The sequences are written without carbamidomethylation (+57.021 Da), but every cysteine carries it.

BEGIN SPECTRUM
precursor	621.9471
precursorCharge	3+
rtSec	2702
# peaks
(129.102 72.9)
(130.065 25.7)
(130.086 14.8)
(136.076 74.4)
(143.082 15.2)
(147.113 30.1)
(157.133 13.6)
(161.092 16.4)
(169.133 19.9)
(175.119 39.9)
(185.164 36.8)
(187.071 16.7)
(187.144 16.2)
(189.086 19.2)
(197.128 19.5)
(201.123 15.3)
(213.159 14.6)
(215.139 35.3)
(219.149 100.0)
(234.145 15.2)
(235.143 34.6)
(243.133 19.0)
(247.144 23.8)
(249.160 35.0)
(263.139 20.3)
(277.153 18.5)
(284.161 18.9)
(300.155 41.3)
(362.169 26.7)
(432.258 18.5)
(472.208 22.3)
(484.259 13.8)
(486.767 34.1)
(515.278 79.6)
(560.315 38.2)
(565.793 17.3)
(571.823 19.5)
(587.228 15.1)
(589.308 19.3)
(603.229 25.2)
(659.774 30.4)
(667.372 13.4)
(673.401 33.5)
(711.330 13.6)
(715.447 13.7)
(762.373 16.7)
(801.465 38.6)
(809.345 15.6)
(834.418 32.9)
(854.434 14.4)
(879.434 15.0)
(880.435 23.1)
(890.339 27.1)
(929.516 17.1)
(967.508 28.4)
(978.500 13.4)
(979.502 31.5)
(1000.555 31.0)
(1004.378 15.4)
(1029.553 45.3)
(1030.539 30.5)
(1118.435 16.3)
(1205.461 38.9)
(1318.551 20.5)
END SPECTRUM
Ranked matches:
* FVDAILSNNSTDDHCR, probability 99%
Modified residues: only the fixed ones | Error: -1.2 ppm | Order not fixed by the main ion series: F1-V2, A4-I5, S10-D12, H14-C15
Annotated peaks:
| m/z | ion |
|---|---|
| 175.119 | y1 |
| 472.208 | y3 |
| 587.228 | y4 |
| 890.339 | y7 |
| 1004.378 | y8 |
| 1118.435 | y9 |
| 1205.461 | y10 |
| 603.229 | y10^2 |
| 1318.551 | y11 |
| 659.774 | y11^2 |
| 809.345 | y14^2 |
| 247.144 | b2 |
| 362.169 | b3 |
| 219.149 | a2 |
| 300.155 | DAI internal |
Likely co-fragmented peptide: ELAQQIQSVAR/2 at m/z 621.84, with b2 243.133, y4 432.258, y5 560.315, y6 673.401, y8 929.516, y9 1000.555

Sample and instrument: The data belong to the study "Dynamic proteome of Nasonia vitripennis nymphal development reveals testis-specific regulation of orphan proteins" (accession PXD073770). Organism: Nasonia vitripennis. The digest was prepared with trypsin. Recorded on Q Exactive HF.